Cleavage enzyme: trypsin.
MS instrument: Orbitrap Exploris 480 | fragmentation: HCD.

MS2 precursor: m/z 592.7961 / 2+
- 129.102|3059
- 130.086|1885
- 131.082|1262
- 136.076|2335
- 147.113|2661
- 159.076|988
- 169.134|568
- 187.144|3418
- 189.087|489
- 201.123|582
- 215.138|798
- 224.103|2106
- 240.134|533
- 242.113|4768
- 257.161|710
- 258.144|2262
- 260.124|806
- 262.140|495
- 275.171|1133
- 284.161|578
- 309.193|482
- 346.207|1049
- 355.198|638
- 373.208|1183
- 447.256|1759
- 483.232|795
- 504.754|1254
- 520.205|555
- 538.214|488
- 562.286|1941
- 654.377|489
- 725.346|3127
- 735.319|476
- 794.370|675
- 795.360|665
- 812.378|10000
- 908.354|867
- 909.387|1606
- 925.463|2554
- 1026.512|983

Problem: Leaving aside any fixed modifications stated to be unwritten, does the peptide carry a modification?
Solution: None.

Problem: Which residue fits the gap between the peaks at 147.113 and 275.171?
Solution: With a residue mass of 128.059, glutamine (Q) matches the gap of 128.058.

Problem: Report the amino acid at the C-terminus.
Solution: Lysine (K).

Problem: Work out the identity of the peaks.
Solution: 147.113: y(1) +K; 275.171: y(2) +Q; 346.207: y(3) +A; 447.256: y(4) +T; 562.286: y(5) +D; 725.346: y(6) +Y; 812.378: y(7) +S; 925.463: y(8) +L; 1026.512: y(9) +T; 159.076: b(2) +AS; 260.124: b(3) +T; 373.208: b(4) +L; 129.102: y(1)-H2O; 130.086: y(1)-NH3; 257.161: y(2)-H2O; 258.144: y(2)-NH3; 794.370: y(7)-H2O; 504.754: y(9)-H2O++; 242.113: b(3)-H2O; 355.198: b(4)-H2O; 131.082: a(2); 187.144: internal TL-CO; 189.087: internal ST; 201.123: internal LS; 215.138: internal TL; 136.076: imm Y

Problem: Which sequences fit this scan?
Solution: ASTLSYDTAQK
Confidence in the match: firm
Not ruled out: nothing close

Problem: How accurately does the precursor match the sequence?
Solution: Using the theoretical m/z of 592.7933, one obtains an error of +4.7 ppm.